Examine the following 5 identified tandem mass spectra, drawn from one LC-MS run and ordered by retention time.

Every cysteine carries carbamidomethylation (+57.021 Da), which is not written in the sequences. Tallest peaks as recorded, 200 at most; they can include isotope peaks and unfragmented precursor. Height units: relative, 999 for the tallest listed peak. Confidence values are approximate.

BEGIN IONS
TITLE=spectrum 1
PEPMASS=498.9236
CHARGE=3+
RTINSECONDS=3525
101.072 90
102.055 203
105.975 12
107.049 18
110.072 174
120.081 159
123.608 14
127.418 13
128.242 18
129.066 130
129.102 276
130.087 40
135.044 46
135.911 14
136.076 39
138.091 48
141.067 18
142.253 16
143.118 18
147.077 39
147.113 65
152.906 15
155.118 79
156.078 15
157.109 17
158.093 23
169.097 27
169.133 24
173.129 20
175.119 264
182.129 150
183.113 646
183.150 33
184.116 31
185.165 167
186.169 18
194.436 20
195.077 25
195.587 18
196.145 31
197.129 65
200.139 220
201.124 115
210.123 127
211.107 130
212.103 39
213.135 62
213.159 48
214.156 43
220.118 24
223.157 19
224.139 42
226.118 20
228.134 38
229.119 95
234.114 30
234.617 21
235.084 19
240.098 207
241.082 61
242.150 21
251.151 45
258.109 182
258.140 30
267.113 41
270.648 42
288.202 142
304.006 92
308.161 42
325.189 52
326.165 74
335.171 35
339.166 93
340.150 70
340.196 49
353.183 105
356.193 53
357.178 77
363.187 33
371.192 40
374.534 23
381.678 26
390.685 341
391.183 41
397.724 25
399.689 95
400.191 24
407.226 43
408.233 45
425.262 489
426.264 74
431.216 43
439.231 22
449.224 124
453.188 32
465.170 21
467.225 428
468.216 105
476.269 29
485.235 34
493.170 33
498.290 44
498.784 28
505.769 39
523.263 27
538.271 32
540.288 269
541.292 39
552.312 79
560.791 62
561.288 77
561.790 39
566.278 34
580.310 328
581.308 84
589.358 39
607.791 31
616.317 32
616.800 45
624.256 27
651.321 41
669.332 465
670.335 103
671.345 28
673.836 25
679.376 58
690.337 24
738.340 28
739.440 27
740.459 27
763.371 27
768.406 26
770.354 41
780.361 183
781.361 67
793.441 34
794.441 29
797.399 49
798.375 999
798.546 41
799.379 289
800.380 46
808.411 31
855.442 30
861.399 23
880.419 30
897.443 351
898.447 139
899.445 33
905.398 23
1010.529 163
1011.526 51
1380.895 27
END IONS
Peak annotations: y6 = 798.375, y3 = 425.262, y5 = 669.332, b4-H2O = 467.225, y7 = 897.443, y6-H2O++ = 390.685, b5-H2O = 580.310, y6 isotope = 799.379, y4 = 540.288, y1 = 175.119, a2 = 200.139, int(EQ-H2O) = 240.098, imm(E) = 102.055, y6-H2O = 780.361, int(EQ) = 258.109, imm(H) = 110.072, int(LV-CO) = 185.165, y8 = 1010.529, y2 = 288.202, y7 isotope = 898.447, b2-NH3 = 211.107, b2-H2O = 210.123, y7++ = 449.224, int(VE-CO) = 201.124, int(EQL-H2O) = 353.183, y5 isotope = 670.335, y6++ = 399.689, int(VE) = 229.119, b3-H2O = 339.166, a1 = 101.072, b5-H2O isotope = 581.308, b3 = 357.178, y9-NH3++ = 561.288, y5-H2O++ = 326.165, y3 isotope = 426.264, b3-NH3 = 340.150, y6-H2O isotope = 781.361, y9-H2O++ = 560.791, y3++ = 213.135, b6-H2O = 679.376, y8 isotope = 1011.526, int(LV) = 213.159, y6 2nd isotope = 800.380, y3-NH3 = 408.233, int(HL) = 251.151, int(QL-CO) = 214.156, y4++ = 270.648, y5-H2O = 651.321, int(EQL) = 371.192, y8++ = 505.769, y9-NH3++ isotope = 561.790, y4 isotope = 541.292, b2 = 228.134, y5++ = 335.171, b4 = 485.235, y7 2nd isotope = 899.445, b7-H2O = 808.411, y7-NH3 = 880.419, y4-NH3 = 523.263, y6++ isotope = 400.191, y1-NH3 = 158.093, int(QL) = 242.150, int(HL-CO) = 223.157, int(LV-CO) isotope = 186.169, y1-H2O = 157.109
Candidates, best first:
* QVEQLVEEN[Deamidated]HLR, probability 0.99
Molecular formula: C63H103N19O23
Calculated mass: 1493.7474 Da
Precursor neutral mass: 1493.749 Da

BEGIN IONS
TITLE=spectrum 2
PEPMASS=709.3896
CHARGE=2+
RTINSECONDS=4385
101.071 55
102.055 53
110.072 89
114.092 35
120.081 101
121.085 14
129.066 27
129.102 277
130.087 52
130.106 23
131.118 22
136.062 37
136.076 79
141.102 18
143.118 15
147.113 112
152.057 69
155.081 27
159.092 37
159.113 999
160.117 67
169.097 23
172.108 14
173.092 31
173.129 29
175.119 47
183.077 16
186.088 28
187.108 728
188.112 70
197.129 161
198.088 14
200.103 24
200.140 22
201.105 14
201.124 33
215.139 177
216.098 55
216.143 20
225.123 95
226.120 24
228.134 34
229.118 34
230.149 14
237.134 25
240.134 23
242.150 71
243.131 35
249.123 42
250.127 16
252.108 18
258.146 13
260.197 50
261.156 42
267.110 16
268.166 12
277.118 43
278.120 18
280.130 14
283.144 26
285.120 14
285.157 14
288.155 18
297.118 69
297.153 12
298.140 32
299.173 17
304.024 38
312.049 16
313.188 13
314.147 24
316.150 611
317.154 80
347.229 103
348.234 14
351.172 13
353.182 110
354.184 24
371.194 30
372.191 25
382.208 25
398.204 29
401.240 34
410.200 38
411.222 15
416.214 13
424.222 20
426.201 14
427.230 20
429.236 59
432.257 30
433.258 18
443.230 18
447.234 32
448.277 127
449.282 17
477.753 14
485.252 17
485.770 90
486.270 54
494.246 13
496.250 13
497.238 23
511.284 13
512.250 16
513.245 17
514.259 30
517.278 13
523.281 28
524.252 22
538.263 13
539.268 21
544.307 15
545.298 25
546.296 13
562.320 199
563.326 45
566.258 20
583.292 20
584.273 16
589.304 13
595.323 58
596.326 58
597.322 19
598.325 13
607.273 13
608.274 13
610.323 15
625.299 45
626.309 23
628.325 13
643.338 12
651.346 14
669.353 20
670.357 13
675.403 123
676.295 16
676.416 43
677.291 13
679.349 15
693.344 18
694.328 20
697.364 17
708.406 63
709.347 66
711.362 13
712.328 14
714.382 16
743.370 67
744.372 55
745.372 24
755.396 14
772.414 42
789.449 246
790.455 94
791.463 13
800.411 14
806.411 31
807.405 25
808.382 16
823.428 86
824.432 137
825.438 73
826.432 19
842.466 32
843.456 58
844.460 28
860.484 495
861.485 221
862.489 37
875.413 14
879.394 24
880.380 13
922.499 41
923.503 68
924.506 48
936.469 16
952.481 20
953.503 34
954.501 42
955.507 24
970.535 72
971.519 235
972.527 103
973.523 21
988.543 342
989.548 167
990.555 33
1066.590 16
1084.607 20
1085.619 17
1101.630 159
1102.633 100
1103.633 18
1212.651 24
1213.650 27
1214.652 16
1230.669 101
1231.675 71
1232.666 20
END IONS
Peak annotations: a2 = 159.113, b2 = 187.108, b3 = 316.150, y8 = 860.484, y9 = 988.543, y1-H2O = 129.102, y7 = 789.449, y9-NH3 = 971.519, y8 isotope = 861.485, y5 = 562.320, y9 isotope = 989.548, y10 = 1101.630, y4 = 448.277, y6 = 675.403, y1 = 147.113, int(EIQ-H2O) = 353.182, y3 = 347.229, y9-NH3 isotope = 972.527, y11 = 1230.669, y10 isotope = 1102.633, y7 isotope = 790.455, y9-H2O++ = 485.770, b3 isotope = 317.154, y9-H2O = 970.535, y11 isotope = 1231.675, int(IQ) = 242.150, b2 isotope = 188.112, a2 isotope = 160.117, b4 = 429.236, y8-NH3 = 843.456, int(NT) = 216.098, imm(Q) = 101.071, y9-H2O++ isotope = 486.270, imm(E) = 102.055, y1-NH3 = 130.087, y2 = 260.197, y5 isotope = 563.326, y7-NH3 = 772.414, y8 2nd isotope = 862.489, int(NL) = 228.134, int(VE) = 229.118, a4 = 401.240, y9 2nd isotope = 990.555, int(SI) = 201.124, y8-H2O = 842.466, b3-H2O = 298.140, int(EIQ) = 371.194, int(SI-CO) = 173.129, int(AN) = 186.088, y8-NH3 isotope = 844.460, y11-NH3 = 1213.650, y5-NH3 = 545.298, int(QAN) = 314.147, y11-H2O = 1212.651, int(EIQ-H2O) isotope = 354.184, int(QA) = 200.103, y1-H2O isotope = 130.106, b2-H2O = 169.097, int(NL-CO) = 200.140, y9-NH3 2nd isotope = 973.523, b9-NH3 = 952.481, y10-NH3 = 1084.607, int(IQAN) = 427.230, a3 = 288.155, y10 2nd isotope = 1103.633, int(ANL) = 299.173, y4 isotope = 449.282, y10-NH3 isotope = 1085.619, y11-NH3 isotope = 1214.652, b4-H2O = 411.222, y5-H2O = 544.307, b6-H2O = 610.323, int(QA-CO) = 172.108, y3 isotope = 348.234, int(NT-H2O) = 198.088, b6 = 628.325, y7 2nd isotope = 791.463, int(IQA) = 313.188, int(LNTS) = 416.214, y5-NH3 isotope = 546.296
Candidates, best first:
* SVEIQANLNTSIK selected as M+1, probability 0.99
Molecular formula: C60H105N17O22
Calculated mass: 1415.7620 Da
Precursor neutral mass: 1416.765 Da (M+1 peak)

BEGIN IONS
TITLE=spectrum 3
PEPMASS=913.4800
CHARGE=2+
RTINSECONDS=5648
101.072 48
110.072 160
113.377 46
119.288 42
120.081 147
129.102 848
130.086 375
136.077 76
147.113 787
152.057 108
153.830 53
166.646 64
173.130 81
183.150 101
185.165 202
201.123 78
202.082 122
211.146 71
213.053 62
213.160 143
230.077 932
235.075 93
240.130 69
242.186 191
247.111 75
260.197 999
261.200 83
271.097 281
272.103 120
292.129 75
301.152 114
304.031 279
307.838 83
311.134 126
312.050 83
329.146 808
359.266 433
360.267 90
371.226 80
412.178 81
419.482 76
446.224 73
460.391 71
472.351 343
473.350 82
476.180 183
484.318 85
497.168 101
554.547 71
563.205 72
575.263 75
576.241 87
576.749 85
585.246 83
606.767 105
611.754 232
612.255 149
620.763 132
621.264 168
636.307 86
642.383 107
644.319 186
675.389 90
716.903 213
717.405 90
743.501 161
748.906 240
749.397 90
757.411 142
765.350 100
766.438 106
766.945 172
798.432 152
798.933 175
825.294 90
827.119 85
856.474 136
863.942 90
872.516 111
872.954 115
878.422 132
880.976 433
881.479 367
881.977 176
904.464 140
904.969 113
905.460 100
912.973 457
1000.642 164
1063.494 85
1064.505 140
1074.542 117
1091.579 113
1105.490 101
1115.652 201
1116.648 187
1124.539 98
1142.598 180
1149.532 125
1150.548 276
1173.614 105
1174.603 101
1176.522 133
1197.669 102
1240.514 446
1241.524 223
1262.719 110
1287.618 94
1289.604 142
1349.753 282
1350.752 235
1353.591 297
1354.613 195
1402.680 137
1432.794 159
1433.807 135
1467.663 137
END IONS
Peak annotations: y2 = 260.197, b2 = 230.077, y1-H2O = 129.102, b3 = 329.146, y1 = 147.113, prec++ = 912.973, b11 = 1240.514, prec-CH4SO++ = 880.976, y3 = 359.266, y1-NH3 = 130.086, prec-CH4SO++ isotope = 881.479, y4 = 472.351, b12 = 1353.591, y12 = 1349.753, y13++ = 748.906, y12 isotope = 1350.752, b11-H2O++ = 611.754, b11 isotope = 1241.524, y13-CH4SO++ = 716.903, int(LV-CO) = 185.165, y10 = 1115.652, y2-H2O = 242.186, y10 isotope = 1116.648, b4 = 476.180, prec-CH4SO++ 2nd isotope = 881.977, y14++ isotope = 798.933, y14-CH4SO++ isotope = 766.945, b11++ isotope = 621.264, y9 = 1000.642, y7 = 743.501, y13-CH4SO = 1432.794, y14++ = 798.432, b11-H2O++ isotope = 612.255, imm(F) = 120.081, int(LV) = 213.160, b12-CH4SO = 1289.604, prec-NH3++ = 904.464, b13-CH4SO = 1402.680, y13-CH4SO isotope = 1433.807, b11-CH4SO = 1176.522, b11++ = 620.763, b3-H2O = 311.134, a2 = 202.082, a3 = 301.152, prec-NH3++ isotope = 904.969, y11 = 1262.719, y14-CH4SO++ = 766.438, int(M[Oxidation]SFD) = 497.168, int(M[Oxidation]S) = 235.075, y3 isotope = 360.267, b7 = 825.294, y12++ = 675.389, y13-CH4SO++ isotope = 717.405, b10-H2O++ = 576.241, y2 isotope = 261.200, b10++ = 585.246, y4 isotope = 473.350, int(VM[Oxidation]) = 247.111, b5 = 563.205, b2-NH3 = 213.053
Candidates, best first:
* NDVM[Oxidation]SFDKESAILVLK selected as M+1, probability 0.99
Molecular formula: C80H133N19O27S
Calculated mass: 1823.9339 Da
Precursor neutral mass: 1824.945 Da (M+1 peak)

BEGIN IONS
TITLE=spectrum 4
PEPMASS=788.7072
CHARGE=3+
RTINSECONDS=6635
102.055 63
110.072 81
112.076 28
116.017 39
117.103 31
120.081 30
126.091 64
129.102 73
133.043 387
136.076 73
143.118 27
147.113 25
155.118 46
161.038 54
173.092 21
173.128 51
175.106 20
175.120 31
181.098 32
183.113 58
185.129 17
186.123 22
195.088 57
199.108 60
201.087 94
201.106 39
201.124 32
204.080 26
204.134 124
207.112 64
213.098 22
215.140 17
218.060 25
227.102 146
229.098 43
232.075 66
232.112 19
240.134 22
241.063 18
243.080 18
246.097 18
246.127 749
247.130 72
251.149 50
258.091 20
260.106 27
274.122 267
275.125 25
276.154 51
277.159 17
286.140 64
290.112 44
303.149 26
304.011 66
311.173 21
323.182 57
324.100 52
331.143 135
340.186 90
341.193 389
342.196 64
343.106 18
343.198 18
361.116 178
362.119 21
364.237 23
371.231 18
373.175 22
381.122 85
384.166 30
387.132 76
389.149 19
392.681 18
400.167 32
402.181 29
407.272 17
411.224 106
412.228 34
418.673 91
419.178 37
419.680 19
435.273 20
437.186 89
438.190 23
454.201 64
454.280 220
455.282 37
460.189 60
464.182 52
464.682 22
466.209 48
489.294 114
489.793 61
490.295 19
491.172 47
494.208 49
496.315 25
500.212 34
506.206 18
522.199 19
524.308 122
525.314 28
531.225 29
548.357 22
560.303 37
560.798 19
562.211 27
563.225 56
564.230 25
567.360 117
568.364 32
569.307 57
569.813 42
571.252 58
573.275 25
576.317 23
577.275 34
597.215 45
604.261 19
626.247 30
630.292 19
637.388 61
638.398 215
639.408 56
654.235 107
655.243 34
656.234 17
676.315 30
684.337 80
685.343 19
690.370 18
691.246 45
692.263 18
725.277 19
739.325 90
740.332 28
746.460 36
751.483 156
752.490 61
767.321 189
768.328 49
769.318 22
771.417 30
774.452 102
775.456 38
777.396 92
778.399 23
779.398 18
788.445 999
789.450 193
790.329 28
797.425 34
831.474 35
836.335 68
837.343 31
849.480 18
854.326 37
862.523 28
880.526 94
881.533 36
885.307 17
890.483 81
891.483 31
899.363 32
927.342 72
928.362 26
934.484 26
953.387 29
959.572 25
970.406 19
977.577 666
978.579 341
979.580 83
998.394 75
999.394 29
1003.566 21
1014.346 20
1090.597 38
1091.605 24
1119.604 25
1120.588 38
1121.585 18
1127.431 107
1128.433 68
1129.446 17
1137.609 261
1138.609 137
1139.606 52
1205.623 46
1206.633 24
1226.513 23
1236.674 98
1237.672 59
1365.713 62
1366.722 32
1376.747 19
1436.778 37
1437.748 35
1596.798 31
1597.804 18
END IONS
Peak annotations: a2 = 246.127, y9 = 977.577, y3 = 341.193, a1 = 133.043, y9 isotope = 978.579, b2 = 274.122, y10 = 1137.609, y4 = 454.280, y6 = 638.398, b6 = 767.321, int(CAE) = 361.116, y7 = 751.483, int(PE) = 227.102, y10 isotope = 1138.609, int(CGL) = 331.143, y2 = 204.134, int(PELAI) = 524.308, y5 = 567.360, y9++ = 489.294, b9 = 1127.431, b5 = 654.235, int(PELA) = 411.224, y11 = 1236.674, int(AE) = 201.087, y8 = 880.526, a6 = 739.325, int(PEL) = 340.186, b3 = 437.186, int(YCG) = 381.122, y9 2nd isotope = 979.580, imm(H) = 110.072, int(CPE) = 387.132, b8 = 998.394, y1-H2O = 129.102, imm(Y) = 136.076, b7 = 927.342, a2 isotope = 247.130, b9 isotope = 1128.433, int(CA) = 232.075, y3 isotope = 342.196, imm(E) = 102.055, y12 = 1365.713, y7 isotope = 752.490, y9++ isotope = 489.793, int(PELAII) = 637.388, int(PE-CO) = 199.108, int(CAEV) = 460.189, y11 isotope = 1237.672, int(HG) = 195.088, y10++ = 569.307, y3-H2O = 323.182, int(YC) = 324.100, y10 2nd isotope = 1139.606, int(IH) = 251.149, int(IYCG) = 494.208, b6 isotope = 768.328, int(CGLC) = 491.172, b4 = 597.215, y10++ isotope = 569.813, y10-NH3 = 1120.588, y10-H2O++ = 560.303, y4 isotope = 455.282, y8 isotope = 881.533, b5 isotope = 655.243, int(PELA) isotope = 412.228, y5 isotope = 568.364, y12 isotope = 1366.722, y14 = 1596.798, b8 isotope = 999.394, int(GLCA) = 402.181, y8-H2O = 862.523, int(PELAI) isotope = 525.314, a6 isotope = 740.332, int(VC) = 260.106, int(CA-CO) = 204.080, y1 = 147.113, int(CG) = 218.060, y10-H2O = 1119.604, b2 isotope = 275.125, y9-H2O = 959.572, b3 isotope = 438.190, int(IIH) = 364.237, y2-H2O = 186.123, int(AE-CO) = 173.092, int(CAE) isotope = 362.119, int(CP) = 258.091, int(AIIH) = 435.273, y10-NH3++ = 560.798, y9++ 2nd isotope = 490.295, int(VC-CO) = 232.112, int(EVC) = 389.149, y14 isotope = 1597.804, int(CAE-H2O) = 343.106, y3 2nd isotope = 343.198, y10-NH3 isotope = 1121.585, int(LA) = 185.129, b9 2nd isotope = 1129.446
Candidates, best first:
* CIYCGLCAEVCPELAIIHGK selected as M+1, probability 0.99
Molecular formula: C101H163N27O30S4
Calculated mass: 2362.0942 Da
Precursor neutral mass: 2363.100 Da (M+1 peak)

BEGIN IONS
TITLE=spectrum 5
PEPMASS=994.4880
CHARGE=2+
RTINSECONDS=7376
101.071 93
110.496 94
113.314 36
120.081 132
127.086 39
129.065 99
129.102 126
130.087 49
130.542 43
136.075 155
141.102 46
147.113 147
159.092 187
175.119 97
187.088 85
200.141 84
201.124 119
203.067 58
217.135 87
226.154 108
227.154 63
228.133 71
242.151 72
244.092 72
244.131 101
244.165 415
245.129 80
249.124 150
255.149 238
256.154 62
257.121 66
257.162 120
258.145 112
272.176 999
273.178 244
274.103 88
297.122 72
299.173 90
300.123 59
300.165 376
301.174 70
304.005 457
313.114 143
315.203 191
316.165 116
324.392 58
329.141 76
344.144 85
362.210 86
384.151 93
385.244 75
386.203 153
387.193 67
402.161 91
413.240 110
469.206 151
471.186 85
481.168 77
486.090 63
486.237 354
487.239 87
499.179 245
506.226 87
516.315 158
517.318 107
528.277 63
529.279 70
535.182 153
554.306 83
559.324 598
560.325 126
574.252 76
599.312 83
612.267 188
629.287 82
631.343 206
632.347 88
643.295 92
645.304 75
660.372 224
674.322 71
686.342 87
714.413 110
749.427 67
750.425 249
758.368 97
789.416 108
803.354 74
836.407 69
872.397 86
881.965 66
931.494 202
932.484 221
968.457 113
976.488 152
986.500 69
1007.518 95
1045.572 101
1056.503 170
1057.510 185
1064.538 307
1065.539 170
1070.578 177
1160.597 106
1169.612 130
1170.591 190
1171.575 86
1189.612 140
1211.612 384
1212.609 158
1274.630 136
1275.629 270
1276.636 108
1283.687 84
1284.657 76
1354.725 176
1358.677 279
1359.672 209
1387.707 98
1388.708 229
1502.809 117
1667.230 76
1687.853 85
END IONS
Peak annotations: y5 = 559.324, y2 = 244.165, y11 = 1211.612, y10 = 1064.538, y12 = 1358.677, b6-NH3 = 499.179, y6 = 660.372, y12 isotope = 1359.672, y3 = 315.203, b7-NH3 = 612.267, y10 isotope = 1065.539, y11 isotope = 1212.609, y1 = 147.113, b4-H2O = 313.114, imm(F) = 120.081, y5 isotope = 560.325, y1-H2O = 129.102, int(PFA) = 316.165, y7 = 789.416, y2-H2O = 226.154, b2 = 129.065, y9 = 1007.518, b5-H2O = 384.151, a2 = 101.071, b5 = 402.161, int(ANL) = 299.173, int(ASD) = 274.103, b7 = 629.287, y1-NH3 = 130.087
Candidates, best first:
* GASDANLFFGAFETPFAPK selected as M+1, probability 0.99
Molecular formula: C94H131N21O27
Calculated mass: 1985.9523 Da
Precursor neutral mass: 1986.961 Da (M+1 peak)

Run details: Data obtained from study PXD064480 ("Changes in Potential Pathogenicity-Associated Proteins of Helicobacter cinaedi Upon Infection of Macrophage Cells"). Sample species: Helicobacter cinaedi CCUG 18818 = ATCC BAA-847. Sample conditions: strain: ATCC BAA-847. The peptides come from proteins digested with trypsin. Mass spectrometer used: Q Exactive HF.